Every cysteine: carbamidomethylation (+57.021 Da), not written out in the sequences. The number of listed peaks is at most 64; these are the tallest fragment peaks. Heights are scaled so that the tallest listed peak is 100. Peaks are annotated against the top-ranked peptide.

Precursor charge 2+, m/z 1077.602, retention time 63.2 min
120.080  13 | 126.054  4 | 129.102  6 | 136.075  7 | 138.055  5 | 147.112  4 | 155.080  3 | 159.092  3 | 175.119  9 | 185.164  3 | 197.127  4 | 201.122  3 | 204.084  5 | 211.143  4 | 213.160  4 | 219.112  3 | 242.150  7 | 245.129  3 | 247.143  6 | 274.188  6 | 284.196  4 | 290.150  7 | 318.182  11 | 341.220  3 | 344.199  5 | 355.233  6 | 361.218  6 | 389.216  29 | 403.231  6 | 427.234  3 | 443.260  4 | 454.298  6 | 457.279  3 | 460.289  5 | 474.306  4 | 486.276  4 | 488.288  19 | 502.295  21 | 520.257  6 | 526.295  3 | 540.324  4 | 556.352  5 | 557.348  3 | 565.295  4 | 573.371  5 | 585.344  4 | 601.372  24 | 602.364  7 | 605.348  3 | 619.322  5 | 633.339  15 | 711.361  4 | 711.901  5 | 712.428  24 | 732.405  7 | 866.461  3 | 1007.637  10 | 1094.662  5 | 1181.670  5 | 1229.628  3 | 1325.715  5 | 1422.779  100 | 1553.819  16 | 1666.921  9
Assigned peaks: 175.12 (y(1) +R), 274.19 (y(2) +V), 403.23 (y(3) +E), 712.43 (y(6) +PVI), 1007.64 (y(9) +PVV), 1094.66 (y(10) +S), 1181.67 (y(11) +S), 1422.78 (y(14) +PGS), 711.90 (y(14)^2), 1553.82 (y(15) +M), 1666.92 (y(16) +L), 247.14 (b(2) +VF), 318.18 (b(3) +A), 389.22 (b(4) +A), 488.29 (b(5) +V), 601.37 (b(6) +L), 732.41 (b(7) +M), 1325.72 (b(14)-H2O), 460.29 (a(5)), 155.08 (internal PG), 185.16 (internal VL-CO), 197.13 (internal PV), 213.16 (internal VL), 219.11 (internal FA), 242.15 (internal AAV), 284.20 (internal AVL), 290.15 (internal FAA), 344.20 (internal VLM), 355.23 (internal AAVL), 120.08 (immonium F)
Top hit: VFAAVLMPGSSSPVVPVIEVR
Conf.: 99%
Formula: C99H164N24O27S; Bonds covered: 13 of 20; Measured neutral mass: 2153.189 Da

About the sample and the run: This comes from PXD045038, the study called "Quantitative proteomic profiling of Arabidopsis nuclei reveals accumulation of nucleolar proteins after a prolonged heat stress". Biological source: Arabidopsis thaliana. Conditions of this sample: strain: Col-0; material: seedling nuclei; time: 15-day-old seedlings; medium: MS medium with 1% sucrose; extract: nuclear protein extract. Enzymatic digestion was performed using trypsin. Run on Q Exactive Plus.